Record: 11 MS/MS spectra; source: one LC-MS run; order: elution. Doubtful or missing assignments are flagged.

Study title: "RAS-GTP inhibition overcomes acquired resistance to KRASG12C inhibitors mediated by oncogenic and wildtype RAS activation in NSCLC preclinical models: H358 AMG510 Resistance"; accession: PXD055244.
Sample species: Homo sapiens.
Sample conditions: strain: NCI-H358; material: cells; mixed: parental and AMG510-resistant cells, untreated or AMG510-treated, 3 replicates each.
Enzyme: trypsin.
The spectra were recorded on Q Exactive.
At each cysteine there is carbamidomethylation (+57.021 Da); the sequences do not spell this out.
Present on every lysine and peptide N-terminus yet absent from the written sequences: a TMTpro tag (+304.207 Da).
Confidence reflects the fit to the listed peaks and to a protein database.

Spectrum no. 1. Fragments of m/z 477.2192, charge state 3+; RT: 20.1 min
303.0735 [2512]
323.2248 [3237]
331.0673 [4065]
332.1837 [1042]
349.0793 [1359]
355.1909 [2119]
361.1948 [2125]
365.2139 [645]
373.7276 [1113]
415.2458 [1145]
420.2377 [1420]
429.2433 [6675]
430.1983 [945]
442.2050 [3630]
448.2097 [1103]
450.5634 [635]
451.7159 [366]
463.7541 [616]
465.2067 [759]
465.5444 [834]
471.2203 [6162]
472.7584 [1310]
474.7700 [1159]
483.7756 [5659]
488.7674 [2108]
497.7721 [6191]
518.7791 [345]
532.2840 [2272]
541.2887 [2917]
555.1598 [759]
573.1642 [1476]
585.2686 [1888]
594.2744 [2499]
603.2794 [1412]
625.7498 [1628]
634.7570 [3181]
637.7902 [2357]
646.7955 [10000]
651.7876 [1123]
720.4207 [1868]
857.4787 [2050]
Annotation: 349.0793: y2, 573.1642: y4, 365.2139: b4^2, 857.4787: b5, 429.2433: b5^2, 497.7721: b6^2, 541.2887: b7^2, 331.0673: y2-H2O, 555.1598: y4-H2O, 420.2377: b5-H2O^2, 488.7674: b6-H2O^2, 532.2840: b7-H2O^2, 471.2203: parent-H2O^3
Interpretation: HSTVQHSY(ph)S (fairly high, 90%)
Mods: phosphorylation on Y8; Molecular formula: C52[13C]7H90N15[15N]2O22P; Monoisotopic mass: 1428.6359 Da; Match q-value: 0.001; Protein: Desmoglein-2 (DSG2, Q14126); Neutral mass: 1428.636 Da; Order taken from the database: H1-V4, Y8-S9

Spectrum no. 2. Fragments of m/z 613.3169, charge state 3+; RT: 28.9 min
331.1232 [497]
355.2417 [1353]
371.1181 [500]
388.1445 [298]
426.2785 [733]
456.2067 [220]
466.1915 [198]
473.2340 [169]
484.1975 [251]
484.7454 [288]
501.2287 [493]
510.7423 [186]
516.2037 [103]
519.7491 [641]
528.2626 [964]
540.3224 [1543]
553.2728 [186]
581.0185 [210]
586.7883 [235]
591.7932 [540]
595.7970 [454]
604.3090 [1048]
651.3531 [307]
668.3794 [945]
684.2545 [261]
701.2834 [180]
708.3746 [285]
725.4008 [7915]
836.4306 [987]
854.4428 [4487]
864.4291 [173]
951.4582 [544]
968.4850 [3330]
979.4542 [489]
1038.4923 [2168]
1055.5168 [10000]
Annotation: no ion series assigned
Interpretation: not identified
Neutral mass: 1836.929 Da

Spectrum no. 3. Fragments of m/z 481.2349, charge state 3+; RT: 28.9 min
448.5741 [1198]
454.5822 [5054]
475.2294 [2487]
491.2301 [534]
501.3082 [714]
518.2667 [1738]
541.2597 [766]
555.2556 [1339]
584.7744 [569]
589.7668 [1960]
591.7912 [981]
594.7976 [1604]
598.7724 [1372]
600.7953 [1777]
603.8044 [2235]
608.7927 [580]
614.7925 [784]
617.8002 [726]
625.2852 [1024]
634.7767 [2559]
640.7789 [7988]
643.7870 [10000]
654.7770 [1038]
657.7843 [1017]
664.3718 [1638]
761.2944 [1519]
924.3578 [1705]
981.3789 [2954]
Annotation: 518.2667: y5, 761.2944: y6, 924.3578: y7, 981.3789: y8, 491.2301: b5^2, 555.2556: b6^2, 598.7724: b7^2, 501.3082: b2-NH3, 664.3718: b3-NH3, 589.7668: b7-H2O^2, 625.2852: b8-H2O^2, 448.5741: parent-H3PO4^3, 475.2294: parent-H2O^3
Interpretation: RGYY(ph)GQSAR (fairly high, 95%)
Mods: phosphorylation on Y4; Molecular formula: C53[13C]7H94N17[15N]2O20P; Monoisotopic mass: 1440.6836 Da; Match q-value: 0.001; Protein: Tight junction protein 2 (TJP2, Q9UDY2); Neutral mass: 1440.683 Da; Order taken from the database: A8-R9

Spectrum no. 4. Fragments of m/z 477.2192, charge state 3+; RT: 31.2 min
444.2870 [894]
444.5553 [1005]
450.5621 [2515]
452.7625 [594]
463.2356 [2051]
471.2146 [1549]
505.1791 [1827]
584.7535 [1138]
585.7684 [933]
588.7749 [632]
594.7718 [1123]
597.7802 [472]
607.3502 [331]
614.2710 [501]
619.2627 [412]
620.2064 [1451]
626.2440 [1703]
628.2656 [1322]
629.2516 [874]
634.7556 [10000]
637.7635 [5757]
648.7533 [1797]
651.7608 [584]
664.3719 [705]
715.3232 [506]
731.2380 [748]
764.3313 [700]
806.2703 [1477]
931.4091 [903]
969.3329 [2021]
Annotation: 505.1791: y3, 620.2064: y4, 806.2703: y6, 969.3329: y7, 463.2356: b5^2, 584.7535: b6^2, 628.2656: b7^2, 731.2380: y5-H2O, 607.3502: b2-NH3, 664.3719: b3-NH3, 619.2627: b7-H2O^2, 444.5553: parent-H3PO4^3, 471.2146: parent-H2O^3, 715.3232: parent^2
Interpretation: RYGEDY(ph)SR (high, 99%)
Mods: phosphorylation on Y6; Molecular formula: C52[13C]7H90N15[15N]2O22P; Monoisotopic mass: 1428.6359 Da; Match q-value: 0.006; Protein: Epsin-3 (EPN3, Q9H201); Neutral mass: 1428.636 Da; Order taken from the database: G3-E4

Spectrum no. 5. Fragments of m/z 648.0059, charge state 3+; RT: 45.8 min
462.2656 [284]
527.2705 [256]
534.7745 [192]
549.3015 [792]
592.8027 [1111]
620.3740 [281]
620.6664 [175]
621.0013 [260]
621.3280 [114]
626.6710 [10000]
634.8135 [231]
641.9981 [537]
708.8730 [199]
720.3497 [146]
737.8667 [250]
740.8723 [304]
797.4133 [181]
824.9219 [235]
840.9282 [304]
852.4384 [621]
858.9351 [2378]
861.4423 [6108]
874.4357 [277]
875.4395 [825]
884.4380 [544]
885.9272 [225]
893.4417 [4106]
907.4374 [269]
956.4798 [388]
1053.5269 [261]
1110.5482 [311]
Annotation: 462.2656: y4, 720.3497: y6, 740.8723: b10^2, 797.4133: b11^2, 840.9282: b12^2, 884.4380: b13^2, 956.4798: y8-NH3, 1053.5269: y9-NH3, 527.2705: y9-NH3^2, 1110.5482: y10-NH3, 875.4395: b13-H2O^2, 626.6710: parent-CH4SO^3, 641.9981: parent-H2O^3
Interpretation: VYTM(ox)GPPREELSSR (fairly high, 90%)
Mods: oxidation on M4; Molecular formula: C77[13C]7H137N21[15N]2O27S; Monoisotopic mass: 1940.9951 Da; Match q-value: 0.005; Neutral mass: 1940.996 Da; Order taken from the database: V1-R8

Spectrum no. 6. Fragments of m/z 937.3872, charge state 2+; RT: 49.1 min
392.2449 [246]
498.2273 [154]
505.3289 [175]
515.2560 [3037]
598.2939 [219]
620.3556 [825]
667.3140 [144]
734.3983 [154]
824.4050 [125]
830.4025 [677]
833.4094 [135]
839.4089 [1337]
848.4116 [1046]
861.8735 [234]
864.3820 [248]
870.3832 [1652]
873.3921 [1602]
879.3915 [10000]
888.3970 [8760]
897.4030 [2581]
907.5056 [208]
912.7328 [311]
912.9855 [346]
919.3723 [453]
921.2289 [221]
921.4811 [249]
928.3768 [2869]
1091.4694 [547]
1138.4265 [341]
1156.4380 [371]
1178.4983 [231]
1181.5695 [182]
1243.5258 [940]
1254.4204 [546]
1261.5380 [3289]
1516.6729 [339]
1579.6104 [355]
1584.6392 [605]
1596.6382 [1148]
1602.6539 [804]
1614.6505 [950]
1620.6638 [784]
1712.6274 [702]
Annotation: 515.2560: y4, 1254.4204: y9, 392.2449: b1, 505.3289: b2, 620.3556: b3, 734.3983: b4, 1091.4694: b6, 1178.4983: b7, 498.2273: y4-NH3, 598.2939: y5-H3PO4, 1156.4380: y9-H3PO4, 1261.5380: b8-H3PO4, 888.3970: parent-H3PO4^2, 928.3768: parent-H2O^2
Interpretation: SLDNNY(ph)ST(ph)PNER (high, 99%)
Mods: phosphorylation on Y6 and phosphorylation on T8; Molecular formula: C65[13C]7H115N19[15N]2O33P2; Monoisotopic mass: 1872.7617 Da; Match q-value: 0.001; Protein: Catenin delta-1 (CTNND1, O60716); Neutral mass: 1872.760 Da; Order taken from the database: N5-Y6, P9-R12

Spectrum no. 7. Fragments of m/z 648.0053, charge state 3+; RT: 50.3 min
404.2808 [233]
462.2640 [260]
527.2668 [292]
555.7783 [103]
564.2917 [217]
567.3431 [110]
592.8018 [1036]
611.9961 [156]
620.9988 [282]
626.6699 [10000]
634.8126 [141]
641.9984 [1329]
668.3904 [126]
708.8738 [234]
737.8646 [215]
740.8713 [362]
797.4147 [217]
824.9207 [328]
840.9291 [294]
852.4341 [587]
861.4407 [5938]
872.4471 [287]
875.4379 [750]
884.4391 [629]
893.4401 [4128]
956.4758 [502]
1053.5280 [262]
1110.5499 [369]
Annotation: 462.2640: y4, 564.2917: y10^2, 404.2808: b1, 567.3431: b2, 668.3904: b3, 872.4471: b5, 740.8713: b10^2, 797.4147: b11^2, 840.9291: b12^2, 884.4391: b13^2, 956.4758: y8-NH3, 1053.5280: y9-NH3, 527.2668: y9-NH3^2, 1110.5499: y10-NH3, 555.7783: y10-NH3^2, 875.4379: b13-H2O^2, 626.6699: parent-CH4SO^3, 641.9984: parent-H2O^3
Interpretation: VYTM(ox)GPPREELSSR (high, 99%)
Mods: oxidation on M4; Molecular formula: C77[13C]7H137N21[15N]2O27S; Monoisotopic mass: 1940.9951 Da; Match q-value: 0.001; Neutral mass: 1940.994 Da; Order taken from the database: P6-E10

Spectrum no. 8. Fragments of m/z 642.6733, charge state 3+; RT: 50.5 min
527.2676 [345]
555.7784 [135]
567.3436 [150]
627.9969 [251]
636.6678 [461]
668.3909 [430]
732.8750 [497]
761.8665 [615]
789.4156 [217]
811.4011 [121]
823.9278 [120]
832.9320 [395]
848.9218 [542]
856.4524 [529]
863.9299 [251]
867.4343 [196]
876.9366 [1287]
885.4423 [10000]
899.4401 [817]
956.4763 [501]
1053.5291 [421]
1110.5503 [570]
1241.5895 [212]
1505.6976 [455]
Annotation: 761.8665: y13^2, 567.3436: b2, 668.3909: b3, 856.4524: b5, 732.8750: b10^2, 789.4156: b11^2, 832.9320: b12^2, 956.4763: y8-NH3, 1053.5291: y9-NH3, 527.2676: y9-NH3^2, 1110.5503: y10-NH3, 555.7784: y10-NH3^2, 1241.5895: y11-NH3, 1505.6976: y13-NH3, 823.9278: b12-H2O^2, 867.4343: b13-H2O^2, 636.6678: parent-H2O^3
Interpretation: VYTMGPPREELSSR (high, 99%)
Mods: only the fixed ones; Molecular formula: C77[13C]7H137N21[15N]2O26S; Monoisotopic mass: 1925.0001 Da; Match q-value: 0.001; Neutral mass: 1924.998 Da; Order taken from the database: M4-G5, P6-E10, S13-R14

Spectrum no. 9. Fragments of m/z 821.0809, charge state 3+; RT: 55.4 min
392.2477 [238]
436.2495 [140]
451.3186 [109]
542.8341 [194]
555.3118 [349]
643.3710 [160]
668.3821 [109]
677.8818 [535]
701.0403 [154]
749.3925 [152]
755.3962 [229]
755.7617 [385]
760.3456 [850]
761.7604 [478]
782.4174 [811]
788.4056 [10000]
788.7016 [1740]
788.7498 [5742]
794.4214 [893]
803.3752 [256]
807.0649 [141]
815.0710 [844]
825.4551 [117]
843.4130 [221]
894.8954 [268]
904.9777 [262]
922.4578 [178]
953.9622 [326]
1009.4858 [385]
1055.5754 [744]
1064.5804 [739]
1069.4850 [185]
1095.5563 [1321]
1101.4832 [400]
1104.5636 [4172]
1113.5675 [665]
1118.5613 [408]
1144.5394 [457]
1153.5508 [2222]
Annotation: 922.4578: y4, 1009.4858: y5, 953.9622: y10^2, 392.2477: b1, 555.3118: b2, 542.8341: b4^2, 643.3710: b6^2, 904.9777: y10-H3PO4^2, 677.8818: b7-H3PO4^2, 815.0710: parent-H2O^3
Interpretation: SYPKSNS(ph)SKEY(ph)V (medium, 80%) / SYPKS(ph)NSSKEY(ph)V (very low, 15%)
Protein: Claudin-7 (CLDN7, O95471); Neutral mass: 2460.221 Da

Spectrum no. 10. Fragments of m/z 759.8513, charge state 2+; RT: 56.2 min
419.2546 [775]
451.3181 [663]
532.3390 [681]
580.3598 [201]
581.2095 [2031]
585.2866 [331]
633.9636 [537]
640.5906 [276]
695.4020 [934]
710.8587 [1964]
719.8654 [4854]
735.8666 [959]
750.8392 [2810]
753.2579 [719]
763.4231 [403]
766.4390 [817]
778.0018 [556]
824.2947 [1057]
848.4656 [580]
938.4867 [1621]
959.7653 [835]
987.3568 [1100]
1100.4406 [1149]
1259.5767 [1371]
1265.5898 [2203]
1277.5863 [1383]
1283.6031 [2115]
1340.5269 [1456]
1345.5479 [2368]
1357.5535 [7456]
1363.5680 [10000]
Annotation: 581.2095: y3, 753.2579: y5, 824.2947: y6, 987.3568: y7, 1100.4406: y8, 419.2546: b1, 532.3390: b2, 695.4020: b3, 766.4390: b4, 938.4867: b6, 710.8587: parent-H3PO4^2, 750.8392: parent-H2O^2
Interpretation: NLYAGDYY(ph)R (low, 50%) / NLYAGDY(ph)YR (low, 50%)
Protein: Epithelial discoidin domain-containing receptor 1 (DDR1, Q08345); Neutral mass: 1517.688 Da

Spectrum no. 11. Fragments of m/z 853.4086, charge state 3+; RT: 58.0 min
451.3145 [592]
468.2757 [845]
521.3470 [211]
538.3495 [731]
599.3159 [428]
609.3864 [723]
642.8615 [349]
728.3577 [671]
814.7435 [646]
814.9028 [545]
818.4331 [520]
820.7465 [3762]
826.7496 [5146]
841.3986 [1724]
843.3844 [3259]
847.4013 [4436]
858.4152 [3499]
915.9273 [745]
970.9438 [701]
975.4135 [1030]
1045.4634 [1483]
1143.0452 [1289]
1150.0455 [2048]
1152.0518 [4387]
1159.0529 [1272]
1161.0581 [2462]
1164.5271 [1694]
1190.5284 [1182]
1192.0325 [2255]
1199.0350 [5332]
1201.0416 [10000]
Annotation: 451.3145: y1, 538.3495: y2, 609.3864: y3, 521.3470: y4^2, 642.8615: y5^2, 814.9028: y7^2, 858.4152: y8^2, 915.9273: y9^2, 468.2757: b1, 599.3159: b2, 728.3577: b3, 843.3844: b4, 975.4135: b9^2, 820.7465: parent-H3PO4^3, 847.4013: parent-H2O^3
Interpretation: YMEDSTY(ph)Y(ph)KASK (fairly high, 90%)
Mods: phosphorylation on Y7 and phosphorylation on Y8; Molecular formula: C90[13C]21H173N17[15N]6O38P2S; Monoisotopic mass: 2557.2034 Da; Protein: Focal adhesion kinase 1 (PTK2, Q05397); Neutral mass: 2557.204 Da; Order taken from the database: T6-Y7